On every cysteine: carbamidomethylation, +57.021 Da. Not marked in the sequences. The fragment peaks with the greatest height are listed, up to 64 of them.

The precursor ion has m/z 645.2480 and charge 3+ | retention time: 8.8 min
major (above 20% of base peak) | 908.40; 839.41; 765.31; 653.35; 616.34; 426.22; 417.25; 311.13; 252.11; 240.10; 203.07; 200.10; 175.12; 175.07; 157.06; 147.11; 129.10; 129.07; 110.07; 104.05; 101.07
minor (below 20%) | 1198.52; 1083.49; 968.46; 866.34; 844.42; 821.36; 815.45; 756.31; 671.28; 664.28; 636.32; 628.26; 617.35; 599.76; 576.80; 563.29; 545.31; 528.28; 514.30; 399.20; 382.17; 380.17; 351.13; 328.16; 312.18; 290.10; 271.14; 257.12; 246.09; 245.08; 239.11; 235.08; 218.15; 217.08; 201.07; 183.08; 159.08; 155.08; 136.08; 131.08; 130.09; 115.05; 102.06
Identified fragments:
mz,ion
102.06,immonium E
110.07,immonium H
175.07,a2+
175.12,y1+
203.07,b2+
290.10,b3+
312.18,y2+
426.22,y3+
599.76,y10++
636.32,y5-NH3+
653.35,y5+
664.28,y11++
756.31,y13-H2O++
765.31,y13++
839.41,y7+
866.34,y15++
968.46,y8+
1083.49,y9+
1198.52,y10+
Shortlist:
1. SDSDSDEDDEGENINHR, probability 99%
Formula: C72H108N24O39 | Precursor error: +0.8 ppm | Bonds covered: 12 of 16 | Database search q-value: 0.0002

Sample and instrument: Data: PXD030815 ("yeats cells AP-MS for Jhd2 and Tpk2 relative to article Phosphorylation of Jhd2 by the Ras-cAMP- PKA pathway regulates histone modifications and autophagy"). Organism of origin: Saccharomyces cerevisiae. Experimental condition: material: affinity-purified protein complexes from cell lysate; medium: YPD rich medium; time: grown to OD600 1.0; extract: anti-FLAG or IgG bead affinity purification, on-bead trypsin digest. The proteins were cleaved with trypsin. MS instrument: Q Exactive HF | fragmentation: HCD.